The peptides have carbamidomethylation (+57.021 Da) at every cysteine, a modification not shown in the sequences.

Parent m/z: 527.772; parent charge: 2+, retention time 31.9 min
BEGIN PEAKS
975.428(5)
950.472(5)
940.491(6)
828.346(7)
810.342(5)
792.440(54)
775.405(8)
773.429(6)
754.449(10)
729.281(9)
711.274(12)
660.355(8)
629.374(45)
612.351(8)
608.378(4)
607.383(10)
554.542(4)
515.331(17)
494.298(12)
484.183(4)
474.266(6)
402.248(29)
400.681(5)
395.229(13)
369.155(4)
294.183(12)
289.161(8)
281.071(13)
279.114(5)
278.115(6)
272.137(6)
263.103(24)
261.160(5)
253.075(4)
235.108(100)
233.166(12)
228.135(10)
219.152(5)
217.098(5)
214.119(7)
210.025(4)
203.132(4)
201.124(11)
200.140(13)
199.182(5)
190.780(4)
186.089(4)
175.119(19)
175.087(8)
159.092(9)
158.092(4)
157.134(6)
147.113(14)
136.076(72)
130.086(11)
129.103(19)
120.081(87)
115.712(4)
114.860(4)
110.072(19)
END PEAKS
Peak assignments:
  175.12 y1 +R
  289.16 y2 +N
  402.25 y3 +L
  515.33 y4 +I
  629.37 y5 +N
  792.44 y6 +Y
  263.10 b2 +DF
  158.09 y1-NH3
  272.14 y2-NH3
  612.35 y5-NH3
  775.41 y6-NH3
  235.11 a2
  200.14 internal NI-CO
  228.14 internal NI
  278.12 internal YN
  120.08 immonium F
  136.08 immonium Y
Putative peptide: DFYNILNR - confident
Calculated monoisotopic mass: 1053.5243 Da
Intensity explained: 61%
Bond coverage: 6 of 7
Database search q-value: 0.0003
Precursor neutral mass: 1053.529 Da
Probable co-eluting peptide: GSDHSTGSVFIVTFK [z=3] - y1 147.11, y2 294.18, y3 395.23, b5 484.18, y4 494.30, y5 607.38, b8 729.28, y6 754.45, b9 828.35

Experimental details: Sample conditions: organism: Plasmodium falciparum; strain: NF54; extract: streptavidin pull-down of biotinylated proteins; method: nanoLC-MS/MS Orbitrap Exploris 480 DDA positive mode. The protease used was trypsin. MS2 fragmentation method: HCD.